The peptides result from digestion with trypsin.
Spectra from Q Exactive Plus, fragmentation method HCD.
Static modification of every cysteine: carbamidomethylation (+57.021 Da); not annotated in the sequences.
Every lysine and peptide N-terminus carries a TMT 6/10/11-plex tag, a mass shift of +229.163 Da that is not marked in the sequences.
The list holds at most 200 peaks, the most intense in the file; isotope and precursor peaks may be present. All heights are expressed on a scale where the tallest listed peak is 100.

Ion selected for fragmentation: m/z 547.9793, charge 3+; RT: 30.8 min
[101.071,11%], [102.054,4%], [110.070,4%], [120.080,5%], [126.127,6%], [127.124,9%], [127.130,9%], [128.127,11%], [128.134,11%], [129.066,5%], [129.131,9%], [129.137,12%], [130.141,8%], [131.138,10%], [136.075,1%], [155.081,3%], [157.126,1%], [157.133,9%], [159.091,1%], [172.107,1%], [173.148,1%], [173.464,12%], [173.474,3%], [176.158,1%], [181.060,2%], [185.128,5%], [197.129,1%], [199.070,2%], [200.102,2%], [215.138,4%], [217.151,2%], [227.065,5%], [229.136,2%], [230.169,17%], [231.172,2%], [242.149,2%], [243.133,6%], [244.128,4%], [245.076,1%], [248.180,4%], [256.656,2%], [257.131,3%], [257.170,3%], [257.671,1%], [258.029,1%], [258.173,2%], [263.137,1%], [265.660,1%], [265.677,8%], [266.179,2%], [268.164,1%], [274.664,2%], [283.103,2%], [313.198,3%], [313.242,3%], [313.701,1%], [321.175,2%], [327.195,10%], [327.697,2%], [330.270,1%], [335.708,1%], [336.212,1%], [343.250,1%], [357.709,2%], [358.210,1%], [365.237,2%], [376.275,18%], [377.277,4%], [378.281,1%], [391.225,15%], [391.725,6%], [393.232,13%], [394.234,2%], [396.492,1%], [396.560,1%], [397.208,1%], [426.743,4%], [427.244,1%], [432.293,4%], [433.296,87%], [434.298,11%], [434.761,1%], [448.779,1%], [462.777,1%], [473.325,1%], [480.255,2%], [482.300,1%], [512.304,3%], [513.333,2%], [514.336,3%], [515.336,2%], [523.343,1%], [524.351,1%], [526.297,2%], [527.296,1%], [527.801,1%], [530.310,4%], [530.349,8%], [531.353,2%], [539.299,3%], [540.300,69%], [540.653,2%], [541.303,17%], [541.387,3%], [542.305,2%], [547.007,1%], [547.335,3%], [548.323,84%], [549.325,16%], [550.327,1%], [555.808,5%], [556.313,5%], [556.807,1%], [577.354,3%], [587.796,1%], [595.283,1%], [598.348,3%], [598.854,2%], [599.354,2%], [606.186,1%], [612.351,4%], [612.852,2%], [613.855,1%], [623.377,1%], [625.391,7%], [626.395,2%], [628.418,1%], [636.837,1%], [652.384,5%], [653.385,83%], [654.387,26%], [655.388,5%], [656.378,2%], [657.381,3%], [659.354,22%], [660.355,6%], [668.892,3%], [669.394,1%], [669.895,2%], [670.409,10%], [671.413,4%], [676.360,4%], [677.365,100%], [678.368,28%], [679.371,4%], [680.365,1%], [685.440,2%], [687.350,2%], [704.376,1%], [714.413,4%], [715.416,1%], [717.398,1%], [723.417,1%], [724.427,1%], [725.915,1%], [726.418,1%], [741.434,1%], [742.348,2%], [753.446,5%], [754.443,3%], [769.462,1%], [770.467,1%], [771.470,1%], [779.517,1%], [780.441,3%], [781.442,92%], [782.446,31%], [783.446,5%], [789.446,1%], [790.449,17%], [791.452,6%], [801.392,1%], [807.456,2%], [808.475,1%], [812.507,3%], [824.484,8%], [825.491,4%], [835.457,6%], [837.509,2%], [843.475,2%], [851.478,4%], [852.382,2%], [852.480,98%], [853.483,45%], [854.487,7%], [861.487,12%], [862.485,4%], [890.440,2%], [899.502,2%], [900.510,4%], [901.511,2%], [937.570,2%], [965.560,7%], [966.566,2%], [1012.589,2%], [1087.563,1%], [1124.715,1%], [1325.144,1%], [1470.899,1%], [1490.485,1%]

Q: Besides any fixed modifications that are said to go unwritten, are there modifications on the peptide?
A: Negative.

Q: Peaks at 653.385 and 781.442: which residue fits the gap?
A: Between the peaks lies a gap of 128.057, matching glutamine (Q), for which the residue mass is 128.059.

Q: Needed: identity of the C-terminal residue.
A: The residue is lysine (K).

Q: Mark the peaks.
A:
376.275 y1
433.296 y2
217.151 y2++
274.664 y3++
677.365 y4
790.449 y5
861.487 y6
393.232 b1
540.300 b2
653.385 b3
781.442 b4
852.480 b5
965.560 b6
530.310 y3-H2O
265.660 y3-H2O++
659.354 y4-H2O
843.475 y6-H2O
835.457 b5-NH3
365.237 a1
512.304 a2
625.391 a3
753.446 a4
824.484 a5
937.570 a6
157.133 int(AI-CO)
172.107 int(QA-CO)
185.128 int(AI)
200.102 int(QA)
215.138 int(IE-CO)
227.065 int(ED-H2O)
242.149 int(IQ)
243.133 int(IE)
245.076 int(ED)
101.071 Imm-Q
102.054 Imm-E
120.080 Imm-F
136.075 Imm-Y
230.169 tag ion
126.127 tag reporter
127.124 tag reporter
127.130 tag reporter
128.127 tag reporter
128.134 tag reporter
129.131 tag reporter
129.137 tag reporter
130.141 tag reporter
131.138 tag reporter
231.172 tag ion isotope
377.277 y1 isotope
378.281 y1 2nd isotope
394.234 b1 isotope
434.298 y2 isotope
541.303 b2 isotope
542.305 b2 2nd isotope
626.395 a3 isotope
654.387 b3 isotope
655.388 b3 2nd isotope
660.355 y4-H2O isotope
678.368 y4 isotope
679.371 y4 2nd isotope
754.443 a4 isotope
782.446 b4 isotope
783.446 b4 2nd isotope
791.452 y5 isotope
825.491 a5 isotope
853.483 b5 isotope
854.487 b5 2nd isotope
862.485 y6 isotope
966.566 b6 isotope

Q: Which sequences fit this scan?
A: YFIQAIEDGK, confident, 99%